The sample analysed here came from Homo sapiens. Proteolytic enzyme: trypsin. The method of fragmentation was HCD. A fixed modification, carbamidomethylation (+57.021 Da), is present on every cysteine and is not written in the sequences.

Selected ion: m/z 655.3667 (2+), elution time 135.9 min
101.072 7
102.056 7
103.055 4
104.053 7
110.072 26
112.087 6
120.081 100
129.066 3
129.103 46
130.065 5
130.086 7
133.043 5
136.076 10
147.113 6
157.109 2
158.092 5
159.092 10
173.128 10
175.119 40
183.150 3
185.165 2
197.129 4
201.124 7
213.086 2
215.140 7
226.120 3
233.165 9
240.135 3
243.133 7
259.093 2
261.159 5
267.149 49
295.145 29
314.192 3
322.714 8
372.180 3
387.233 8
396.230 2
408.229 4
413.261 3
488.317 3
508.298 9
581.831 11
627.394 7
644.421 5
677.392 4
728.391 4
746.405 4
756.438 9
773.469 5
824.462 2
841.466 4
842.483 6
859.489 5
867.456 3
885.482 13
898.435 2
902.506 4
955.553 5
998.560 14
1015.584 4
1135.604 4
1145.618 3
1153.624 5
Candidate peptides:
1) FFLEETLVRR (99%)
Modifications: none; Chemical formula: C61H96N16O16; Calculated mass: 1308.7190 Da; Error: -0.1 ppm; Explained intensity: 64%; Source protein: Opioid growth factor receptor (OGFR, Q9NZT2); Protein's organism: Homo sapiens; Order taken from the database: T6-R9
Marked peaks:
y1 +R 175.119
y5 644.421
y5++ 322.714
y6 +E 773.469
y6++ 387.233
y7 +E 902.506
y8 +L 1015.584
y8++ 508.298
y9++ +F 581.831
b2 +FF 295.145
b3 +L 408.229
b9 1135.604
y1-H2O 157.109
y1-NH3 158.092
y2-NH3 314.192
y3-NH3 413.261
y5-NH3 627.394
y6-NH3 756.438
y7-NH3 885.482
y8-NH3 998.560
y9-NH3 1145.618
a2 267.149
int(TL-H2O) 197.129
int(TL) 215.140
int(FL-CO) 233.165
int(LE) 243.133
int(EE) 259.093
int(FL) 261.159
imm E 102.056
imm R-NH3 112.087
imm F 120.081